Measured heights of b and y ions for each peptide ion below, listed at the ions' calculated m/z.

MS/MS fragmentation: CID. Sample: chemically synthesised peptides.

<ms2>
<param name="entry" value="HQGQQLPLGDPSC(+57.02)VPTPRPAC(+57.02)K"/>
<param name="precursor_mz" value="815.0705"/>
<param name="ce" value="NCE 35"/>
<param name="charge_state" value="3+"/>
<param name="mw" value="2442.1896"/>
<mass_to_charge>266.125 364.697 451.205 463.747 475.233 513.282 537.770 579.263 586.296 593.297 629.812 631.334 636.813 685.339 692.347 709.828 728.387 742.853 759.362 771.364 789.400 827.906 829.435 858.412 876.432 902.484 906.939 926.488 932.974 959.506 984.989 997.003 1025.556 1061.033 1074.533 1089.543 1149.049 1153.573 1185.587 1258.617 1272.619 1369.672 1418.648 1517.717</mass_to_charge>
<rel_int>200 200 200 1000 300 200 200 400 300 500 300 300 400 10000 2600 600 1300 500 1200 1300 400 200 200 200 3000 600 200 6602 500 400 500 300 700 200 5298 3000 500 400 200 200 200 800 100 400</rel_int>
<label>"b2" "y6(2+)" "b4" "y8(2+)" "y4" "y9(2+)" "b10(2+)" "b5" "b11(2+)" "y10(2+)" "b12(2+)" "y5" "y11(2+)" "y12(2+)" "b6" "b13(2+)" "y6" "y13(2+)" "b14(2+)" "y14(2+)" "b7" "y15(2+)" "y7" "b16(2+)" "y16(2+)" "b8" "b17(2+)" "y8" "y17(2+)" "b9" "b18(2+)" "y18(2+)" "y9" "y19(2+)" "b10" "y20(2+)" "b21(2+)" "y21(2+)" "y10" "b12" "y11" "y12" "b13" "b14"</label>
</ms2>

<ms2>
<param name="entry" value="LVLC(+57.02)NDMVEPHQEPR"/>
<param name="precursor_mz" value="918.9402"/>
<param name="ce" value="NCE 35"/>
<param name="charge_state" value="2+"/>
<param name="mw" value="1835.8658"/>
<mass_to_charge>272.172 401.214 486.274 529.273 600.317 654.807 666.332 715.344 756.322 763.385 783.358 812.864 846.385 862.398 892.427 945.453 991.496 1074.496 1122.536 1237.563 1308.608 1351.606 1436.666 1511.637 1565.709 1624.721 1662.761</mass_to_charge>
<rel_int>600 500 200 700 100 100 400 600 1300 10000 100 3799 600 500 4500 500 1500 1400 1700 700 800 800 1000 300 1700 200 200</rel_int>
<label>"y2" "y3" "b4" "y4" "b5" "b11(2+)" "y5" "b6" "y12(2+)" "y6" "b13(2+)" "y13(2+)" "b7" "y14(2+)" "y7" "b8" "y8" "b9" "y9" "y10" "b11" "y11" "b12" "y12" "b13" "y13" "b14"</label>
</ms2>

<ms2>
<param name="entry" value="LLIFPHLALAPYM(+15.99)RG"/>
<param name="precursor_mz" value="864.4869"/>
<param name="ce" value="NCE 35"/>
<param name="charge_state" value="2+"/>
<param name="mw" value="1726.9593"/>
<mass_to_charge>340.259 379.176 412.210 417.765 453.284 487.328 504.271 509.826 542.239 545.345 572.800 584.381 593.871 621.327 639.292 675.403 694.861 710.329 721.440 748.920 751.403 807.945 823.413 826.971 834.524 894.450 905.561 1007.534 1018.645 1089.682 1144.593 1241.646 1388.714 1496.833</mass_to_charge>
<rel_int>1233 274 411 274 411 1096 1781 274 411 2192 2876 1233 1781 8770 9453 3562 7397 6851 3699 1506 6714 3972 6025 6304 9453 6162 3699 2466 3425 9316 1506 10000 1370 137</rel_int>
<label>"b3" "y3" "y7(2+)" "b7(2+)" "b8(2+)" "b4" "y9(2+)" "b9(2+)" "y4" "b10(2+)" "y10(2+)" "b5" "b11(2+)" "y11(2+)" "y5" "b12(2+)" "y12(2+)" "y6" "b6" "b13(2+)" "y13(2+)" "y14(2+)" "y7" "b14(2+)" "b7" "y8" "b8" "y9" "b9" "b10" "y10" "y11" "y12" "b13"</label>
</ms2>

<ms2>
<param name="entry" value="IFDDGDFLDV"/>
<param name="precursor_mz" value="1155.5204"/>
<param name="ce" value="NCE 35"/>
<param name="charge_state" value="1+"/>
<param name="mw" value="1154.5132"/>
<mass_to_charge>491.214 493.266 548.235 608.293 663.262 665.314 780.341 810.330 895.368 923.415 1038.442 1042.436</mass_to_charge>
<rel_int>300 100 600 200 700 200 400 2400 700 2900 10000 400</rel_int>
<label>"b4" "y4" "b5" "y5" "b6" "y6" "y7" "b7" "y8" "b8" "b9" "y9"</label>
</ms2>

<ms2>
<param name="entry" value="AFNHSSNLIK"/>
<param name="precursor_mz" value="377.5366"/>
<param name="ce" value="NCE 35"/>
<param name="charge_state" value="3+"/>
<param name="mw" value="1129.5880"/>
<mass_to_charge>147.113 219.113 235.611 260.197 399.727 436.206 456.749 487.324 530.283 574.356 661.388</mass_to_charge>
<rel_int>200 800 100 200 200 200 10000 200 4900 100 300</rel_int>
<label>"y1" "b2" "b4(2+)" "y2" "y7(2+)" "b8(2+)" "y8(2+)" "y4" "y9(2+)" "y5" "y6"</label>
</ms2>

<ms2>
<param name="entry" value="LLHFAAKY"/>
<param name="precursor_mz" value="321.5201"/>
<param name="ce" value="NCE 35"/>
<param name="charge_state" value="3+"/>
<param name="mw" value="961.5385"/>
<mass_to_charge>182.081 227.175 291.674 300.163 364.234 368.692 381.213 425.235 452.250 599.319</mass_to_charge>
<rel_int>300 200 200 800 500 1600 400 10000 300 400</rel_int>
<label>"y1" "b2" "b5(2+)" "y5(2+)" "b3" "y6(2+)" "y3" "y7(2+)" "y4" "y5"</label>
</ms2>

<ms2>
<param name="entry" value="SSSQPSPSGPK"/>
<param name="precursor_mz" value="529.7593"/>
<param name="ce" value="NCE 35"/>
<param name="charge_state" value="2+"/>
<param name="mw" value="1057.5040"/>
<mass_to_charge>175.071 244.166 390.162 399.211 442.727 485.272 486.243 572.304 574.247 669.357 671.299 797.415 884.447</mass_to_charge>
<rel_int>200 300 2300 600 1200 300 400 200 100 10000 100 200 300</rel_int>
<label>"b2" "y2" "b4" "y8(2+)" "y9(2+)" "y5" "y10(2+)" "y6" "b6" "y7" "b7" "y8" "y9"</label>
</ms2>

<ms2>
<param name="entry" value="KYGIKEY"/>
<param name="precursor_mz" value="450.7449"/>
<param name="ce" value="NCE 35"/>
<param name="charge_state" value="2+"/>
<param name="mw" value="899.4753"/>
<mass_to_charge>182.081 276.655 292.166 311.124 360.208 386.697 439.219 462.271 552.303 590.366 609.324 719.409 772.388</mass_to_charge>
<rel_int>2300 100 1100 500 1899 300 1300 1400 300 2400 5000 1500 10000</rel_int>
<label>"y1" "y4(2+)" "b2" "y2" "b6(2+)" "y6(2+)" "y3" "b4" "y4" "b5" "y5" "b6" "y6"</label>
</ms2>

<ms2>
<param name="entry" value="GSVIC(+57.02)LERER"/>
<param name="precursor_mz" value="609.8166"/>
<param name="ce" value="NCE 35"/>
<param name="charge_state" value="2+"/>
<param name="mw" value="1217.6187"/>
<mass_to_charge>175.119 244.129 304.162 351.698 357.213 431.714 458.239 460.263 488.256 517.244 522.761 537.790 581.306 589.305 630.328 702.389 759.371 862.420 915.472 975.504 1044.514</mass_to_charge>
<rel_int>1449 1594 2174 435 1014 1160 290 6665 2029 2029 145 1740 1014 2610 435 1160 870 2174 2754 580 10000</rel_int>
<label>"y1" "b3" "y2" "y5(2+)" "b4" "y6(2+)" "b8(2+)" "y3" "y7(2+)" "b5" "b9(2+)" "y8(2+)" "y9(2+)" "y4" "b6" "y5" "b7" "y6" "b8" "y7" "b9"</label>
</ms2>

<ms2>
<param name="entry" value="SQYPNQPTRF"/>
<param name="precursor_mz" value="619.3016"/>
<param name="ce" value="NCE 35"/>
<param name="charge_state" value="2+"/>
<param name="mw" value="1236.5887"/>
<mass_to_charge>216.098 322.187 379.161 423.235 430.225 511.756 520.288 536.762 590.257 648.346 718.315 762.389 859.442 916.416 1022.505</mass_to_charge>
<rel_int>3201 500 3201 200 600 7002 4500 4399 300 500 2300 300 10000 200 3899</rel_int>
<label>"b2" "y2" "b3" "y3" "y7(2+)" "y8(2+)" "y4" "b9(2+)" "b5" "y5" "b6" "y6" "y7" "b8" "y8"</label>
</ms2>

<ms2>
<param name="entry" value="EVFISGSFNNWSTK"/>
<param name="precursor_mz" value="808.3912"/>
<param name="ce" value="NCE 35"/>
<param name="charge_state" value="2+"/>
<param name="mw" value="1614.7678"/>
<mass_to_charge>229.118 248.160 335.193 376.187 448.717 489.271 492.233 520.743 521.272 564.259 576.303 620.801 633.324 635.315 694.336 720.356 743.870 749.358 867.425 896.426 981.468 983.458 1040.480 1095.510 1127.512 1240.596 1281.590 1368.622 1387.664 1469.670</mass_to_charge>
<rel_int>200 400 2600 2400 300 1801 200 200 1899 500 1700 600 800 1899 7798 1300 300 2600 1000 2400 600 2500 6602 700 10000 2100 1899 400 700 400</rel_int>
<label>"b2" "y2" "y3" "b3" "y7(2+)" "b4" "y8(2+)" "y9(2+)" "y4" "y10(2+)" "b5" "y11(2+)" "b6" "y5" "y12(2+)" "b7" "y13(2+)" "y6" "b8" "y7" "b9" "y8" "y9" "b10" "y10" "y11" "b11" "b12" "y12" "b13"</label>
</ms2>

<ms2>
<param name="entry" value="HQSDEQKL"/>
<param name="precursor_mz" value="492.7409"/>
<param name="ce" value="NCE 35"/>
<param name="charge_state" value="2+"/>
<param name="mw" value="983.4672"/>
<mass_to_charge>234.596 260.197 266.125 299.117 353.157 388.255 424.211 427.194 468.184 517.298 597.226 632.325 719.357 725.285 847.416 853.380</mass_to_charge>
<rel_int>580 1594 2898 145 435 1884 724 2029 4204 1740 5508 435 5220 10000 2610 1305</rel_int>
<label>"b4(2+)" "y2" "b2" "b5(2+)" "b3" "y3" "y7(2+)" "b7(2+)" "b4" "y4" "b5" "y5" "y6" "b6" "y7" "b7"</label>
</ms2>

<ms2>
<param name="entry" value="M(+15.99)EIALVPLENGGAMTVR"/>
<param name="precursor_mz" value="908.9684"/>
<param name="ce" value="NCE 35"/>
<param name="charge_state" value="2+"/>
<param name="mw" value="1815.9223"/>
<mass_to_charge>390.169 461.206 506.276 572.793 574.291 673.359 691.356 770.412 805.398 835.451 883.496 934.441 1012.538 1126.581 1144.578 1243.646 1356.730 1427.767 1642.818</mass_to_charge>
<rel_int>500 400 200 300 700 3601 700 500 400 100 400 200 200 200 10000 1400 400 400 200</rel_int>
<label>"b3" "b4" "y4" "y11(2+)" "b5" "b6" "y7" "b7" "y8" "y16(2+)" "b8" "y9" "b9" "b10" "y11" "y12" "y13" "y14" "b16"</label>
</ms2>

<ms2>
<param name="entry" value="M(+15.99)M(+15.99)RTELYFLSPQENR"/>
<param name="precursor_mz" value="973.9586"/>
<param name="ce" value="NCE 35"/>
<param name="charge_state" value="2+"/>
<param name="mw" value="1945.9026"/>
<mass_to_charge>289.162 418.204 451.179 479.212 546.263 552.227 577.285 609.288 643.316 652.804 681.269 698.349 701.331 730.348 748.873 765.360 794.354 826.923 829.881 843.432 886.903 900.441 957.417 990.500 1104.485 1153.564 1217.569 1266.648 1304.601 1395.690 1401.654 1496.738 1529.713 1658.755 1772.798</mass_to_charge>
<rel_int>3750 417 417 625 625 417 208 1875 8125 417 3333 1250 625 9375 417 417 1042 6040 625 4167 1250 5210 3542 4375 208 5835 3542 10000 2291 3125 417 3333 208 4583 2500</rel_int>
<label>"y2" "y3" "b3" "b7(2+)" "y4" "b4" "y9(2+)" "b9(2+)" "y5" "b10(2+)" "b5" "y11(2+)" "b11(2+)" "y6" "y12(2+)" "b12(2+)" "b6" "y13(2+)" "b13(2+)" "y7" "b14(2+)" "y14(2+)" "b7" "y8" "b8" "y9" "b9" "y10" "b10" "y11" "b11" "y12" "b12" "b13" "b14"</label>
</ms2>